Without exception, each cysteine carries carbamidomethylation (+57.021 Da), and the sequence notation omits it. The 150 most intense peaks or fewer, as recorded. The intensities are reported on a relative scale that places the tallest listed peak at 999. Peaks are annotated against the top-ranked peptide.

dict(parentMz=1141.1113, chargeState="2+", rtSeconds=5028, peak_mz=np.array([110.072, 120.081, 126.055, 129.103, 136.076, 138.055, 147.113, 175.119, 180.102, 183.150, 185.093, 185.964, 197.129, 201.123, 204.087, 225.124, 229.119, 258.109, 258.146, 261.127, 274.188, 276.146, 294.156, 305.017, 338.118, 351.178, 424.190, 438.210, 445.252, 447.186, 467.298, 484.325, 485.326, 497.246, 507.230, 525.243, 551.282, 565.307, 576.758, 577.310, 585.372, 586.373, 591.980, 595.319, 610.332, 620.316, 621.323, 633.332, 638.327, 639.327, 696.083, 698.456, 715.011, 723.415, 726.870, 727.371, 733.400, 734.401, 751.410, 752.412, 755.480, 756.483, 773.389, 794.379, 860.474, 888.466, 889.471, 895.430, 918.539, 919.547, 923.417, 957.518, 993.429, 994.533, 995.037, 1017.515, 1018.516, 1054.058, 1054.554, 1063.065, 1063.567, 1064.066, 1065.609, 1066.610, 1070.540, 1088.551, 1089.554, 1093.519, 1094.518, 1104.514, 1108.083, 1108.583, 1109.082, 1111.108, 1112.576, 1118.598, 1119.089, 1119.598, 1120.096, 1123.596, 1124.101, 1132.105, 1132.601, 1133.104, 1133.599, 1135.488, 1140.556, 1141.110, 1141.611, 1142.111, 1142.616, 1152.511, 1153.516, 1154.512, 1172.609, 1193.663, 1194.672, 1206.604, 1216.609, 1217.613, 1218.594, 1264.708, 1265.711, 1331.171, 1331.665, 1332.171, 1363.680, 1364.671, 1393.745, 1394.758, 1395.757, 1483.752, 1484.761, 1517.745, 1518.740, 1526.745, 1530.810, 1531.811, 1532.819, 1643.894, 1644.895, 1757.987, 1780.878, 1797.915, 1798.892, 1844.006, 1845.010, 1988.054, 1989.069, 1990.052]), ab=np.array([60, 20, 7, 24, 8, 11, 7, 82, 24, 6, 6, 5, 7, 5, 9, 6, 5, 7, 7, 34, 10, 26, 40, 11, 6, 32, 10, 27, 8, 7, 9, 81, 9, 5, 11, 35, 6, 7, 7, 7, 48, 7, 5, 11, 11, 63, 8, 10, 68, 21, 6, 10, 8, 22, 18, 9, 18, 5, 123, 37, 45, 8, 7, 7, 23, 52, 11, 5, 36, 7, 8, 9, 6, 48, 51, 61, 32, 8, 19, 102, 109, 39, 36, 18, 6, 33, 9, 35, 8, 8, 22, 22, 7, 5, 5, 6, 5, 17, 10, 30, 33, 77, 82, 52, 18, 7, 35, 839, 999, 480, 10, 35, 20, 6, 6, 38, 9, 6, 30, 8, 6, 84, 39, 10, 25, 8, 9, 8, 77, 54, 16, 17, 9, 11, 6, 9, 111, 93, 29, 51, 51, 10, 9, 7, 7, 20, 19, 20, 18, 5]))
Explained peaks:
| m/z | ion |
|---|---|
| 175.12 | y1 +R |
| 274.19 | y2 +V |
| 484.33 | y4 +PL |
| 585.37 | y5 +T |
| 698.46 | y6 +L |
| 755.48 | y7 +G |
| 918.54 | y8 +Y |
| 1065.61 | y9 +F |
| 1193.66 | y10 +Q |
| 1264.71 | y11 +A |
| 1393.75 | y12 +E |
| 1530.81 | y13 +H |
| 1643.89 | y14 +L |
| 1844.01 | y16 +SL |
| 1988.05 | y18 +GS |
| 994.53 | y18^2+ |
| 1063.07 | y19^2+ +H |
| 294.16 | b3 +GVH |
| 351.18 | b4 +G |
| 438.21 | b5 +S |
| 525.24 | b6 +S |
| 638.33 | b7 +L |
| 751.41 | b8 +L |
| 888.47 | b9 +H |
| 1017.52 | b10 +E |
| 1088.55 | b11 +A |
| 1216.61 | b12 +Q |
| 1363.68 | b13 +F |
| 1526.75 | b14 +Y |
| 1054.06 | b20^2+ |
| 467.30 | y4-NH3 |
| 957.52 | y17-NH3^2+ |
| 1054.55 | y19-NH3^2+ |
| 276.15 | b3-H2O |
| 507.23 | b6-H2O |
| 620.32 | b7-H2O |
| 733.40 | b8-H2O |
| 1070.54 | b11-H2O |
| 1780.88 | b17-NH3 |
| 129.10 | a2 |
| 497.25 | a6 |
| 610.33 | a7 |
| 723.42 | a8 |
| 860.47 | a9 |
| 1132.11 | prec-H2O^2+ |
| 1141.11 | prec^2+ |
| 201.12 | internal-SL |
| 110.07 | immonium H |
| 120.08 | immonium F |
| 136.08 | immonium Y |
| 485.33 | y4 M+1 |
| 586.37 | y5 M+1 |
| 621.32 | b7-H2O M+1 |
| 639.33 | b7 M+1 |
| 734.40 | b8-H2O M+1 |
| 752.41 | b8 M+1 |
| 756.48 | y7 M+1 |
| 889.47 | b9 M+1 |
| 919.55 | y8 M+1 |
| 995.04 | y18^2+ M+1 |
| 1018.52 | b10 M+1 |
| 1063.57 | y19^2+ M+1 |
| 1064.07 | y19^2+ M+2 |
| 1066.61 | y9 M+1 |
| 1089.55 | b11 M+1 |
| 1132.60 | prec-H2O^2+ M+1 |
| 1133.10 | prec-H2O^2+ M+2 |
| 1133.60 | prec-H2O^2+ M+3 |
| 1141.61 | prec^2+ M+1 |
| 1142.11 | prec^2+ M+2 |
| 1142.62 | prec^2+ M+3 |
| 1194.67 | y10 M+1 |
| 1217.61 | b12 M+1 |
| 1265.71 | y11 M+1 |
| 1394.76 | y12 M+1 |
| 1395.76 | y12 M+2 |
| 1531.81 | y13 M+1 |
| 1532.82 | y13 M+2 |
| 1644.90 | y14 M+1 |
| 1845.01 | y16 M+1 |
| 1989.07 | y18 M+1 |
Assignment: GVHGSSLLHEAQFYGLTPLVR
Confidence: 0.99
Close rivals: none in contention
Elemental formula: C104H161N29O29
Theoretical neutral mass: 2280.2015 Da
Intensity explained: 87%
Cleavages seen: 18 of 20
Source protein: SH3KBP1-binding protein 1 (SHKBP1, Q8TBC3)
Observed mass: 2280.208 Da

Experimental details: The analysed material came from Homo sapiens. Conditions of this sample: material: bladder tissue; method: LC-MS/MS, Q Exactive HF. The proteins had been digested by trypsin. Fragmentation: HCD.